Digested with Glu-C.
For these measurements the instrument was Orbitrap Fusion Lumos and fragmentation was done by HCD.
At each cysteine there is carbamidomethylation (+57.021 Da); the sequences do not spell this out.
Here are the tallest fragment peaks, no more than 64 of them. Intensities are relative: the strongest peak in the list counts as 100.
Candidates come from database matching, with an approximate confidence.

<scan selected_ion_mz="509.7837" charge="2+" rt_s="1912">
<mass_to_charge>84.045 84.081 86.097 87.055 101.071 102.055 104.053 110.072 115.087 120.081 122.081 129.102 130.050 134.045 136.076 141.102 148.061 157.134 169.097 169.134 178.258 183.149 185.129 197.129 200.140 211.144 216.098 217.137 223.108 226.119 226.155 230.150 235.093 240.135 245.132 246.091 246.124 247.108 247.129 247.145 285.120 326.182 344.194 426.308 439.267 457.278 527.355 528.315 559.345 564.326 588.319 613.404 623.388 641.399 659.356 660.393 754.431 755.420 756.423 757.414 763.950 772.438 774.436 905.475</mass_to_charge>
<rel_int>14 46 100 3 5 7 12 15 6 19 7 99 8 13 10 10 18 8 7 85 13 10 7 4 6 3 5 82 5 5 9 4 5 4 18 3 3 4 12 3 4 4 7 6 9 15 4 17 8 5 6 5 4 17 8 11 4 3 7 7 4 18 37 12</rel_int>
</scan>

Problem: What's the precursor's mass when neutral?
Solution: Computed: 1017.553 Da. Method: (m/z − 1.00728) × 2.

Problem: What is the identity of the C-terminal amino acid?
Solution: Residue: aspartate (D).

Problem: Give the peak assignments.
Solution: y1 (134.045), y2 (247.129), y5 (559.345), y6 (660.393), y7 (774.436), y8 (905.475), b2 (245.132), b5 (588.319), b7 (772.438), y7-18 (756.423), y7-17 (757.414), b7-18 (754.431), b7-17 (755.420), a2 (217.137), int. NTK-18 (326.182), int. NTK (344.194), int. KLAL (426.308), int. NTKL (457.278), immonium K-17 (84.081), immonium L/I (86.097), immonium N (87.055), immonium M (104.053)

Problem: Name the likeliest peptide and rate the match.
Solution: LMNTKLALD (very high, 99%)

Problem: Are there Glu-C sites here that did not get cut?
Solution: No site was missed.

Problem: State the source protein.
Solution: Keratin, type II cytoskeletal 5 (KRT5, P13647), residues 456 to 464 (not unique: other genes encoding it, 1).